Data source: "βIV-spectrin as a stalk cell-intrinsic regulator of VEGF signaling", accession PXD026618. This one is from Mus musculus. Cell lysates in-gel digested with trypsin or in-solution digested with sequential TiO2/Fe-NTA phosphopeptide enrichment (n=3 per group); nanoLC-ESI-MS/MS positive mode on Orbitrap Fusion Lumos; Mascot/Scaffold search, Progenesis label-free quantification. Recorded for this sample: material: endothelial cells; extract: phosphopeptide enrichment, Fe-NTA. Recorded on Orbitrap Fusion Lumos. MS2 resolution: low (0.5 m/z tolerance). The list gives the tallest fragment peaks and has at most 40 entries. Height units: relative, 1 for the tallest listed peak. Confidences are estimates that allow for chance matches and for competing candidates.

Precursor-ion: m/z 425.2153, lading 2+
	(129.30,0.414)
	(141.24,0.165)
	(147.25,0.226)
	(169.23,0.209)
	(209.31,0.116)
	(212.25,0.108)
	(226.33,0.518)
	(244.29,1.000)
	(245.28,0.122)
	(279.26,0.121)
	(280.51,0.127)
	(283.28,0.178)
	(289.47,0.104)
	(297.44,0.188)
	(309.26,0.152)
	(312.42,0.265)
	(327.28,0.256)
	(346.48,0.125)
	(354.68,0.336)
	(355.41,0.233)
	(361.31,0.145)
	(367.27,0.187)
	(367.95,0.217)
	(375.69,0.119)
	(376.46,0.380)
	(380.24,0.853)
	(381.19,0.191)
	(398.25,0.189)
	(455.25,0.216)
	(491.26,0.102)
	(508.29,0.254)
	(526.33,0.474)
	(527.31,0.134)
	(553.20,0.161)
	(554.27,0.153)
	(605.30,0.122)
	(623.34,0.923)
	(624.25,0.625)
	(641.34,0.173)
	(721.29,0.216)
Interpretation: KPAGAT(ph)PK
Certainty: 90%
PTMs: phosphorylation on T6; Monoisotopic mass: 848.4157 Da; Precursor mass error: +0.4 ppm; Explained intensity: 55%; Observed mass: 848.416 Da; Order taken from the database: G4-T6
Peak assignments:
	(129.30,0.414) y(1)-H2O
	(141.24,0.165) ?
	(147.25,0.226) y(1)
	(169.23,0.209) ?
	(209.31,0.116) b(2)-NH3
	(212.25,0.108) ?
	(226.33,0.518) b(2)
	(244.29,1.000) y(2)
	(245.28,0.122) ?
	(279.26,0.121) b(3)-H2O
	(280.51,0.127) ?
	(283.28,0.178) ?
	(289.47,0.104) ?
	(297.44,0.188) b(3)
	(309.26,0.152) ?
	(312.42,0.265) ?
	(327.28,0.256) y(3)-H3PO4
	(346.48,0.125) ?
	(354.68,0.336) ?
	(355.41,0.233) ?
	(361.31,0.145) y(7)++
	(367.27,0.187) ?
	(367.95,0.217) ?
	(375.69,0.119) ?
	(376.46,0.380) p-H3PO4++
	(380.24,0.853) ?
	(381.19,0.191) ?
	(398.25,0.189) y(4)-H3PO4
	(455.25,0.216) y(5)-H3PO4
	(491.26,0.102) ?
	(508.29,0.254) b(6)-H3PO4
	(526.33,0.474) y(6)-H3PO4
	(527.31,0.134) y(6)-H3PO4 isotope
	(553.20,0.161) y(5)
	(554.27,0.153) ?
	(605.30,0.122) ?
	(623.34,0.923) y(7)-H3PO4
	(624.25,0.625) ?
	(641.34,0.173) ?
	(721.29,0.216) y(7)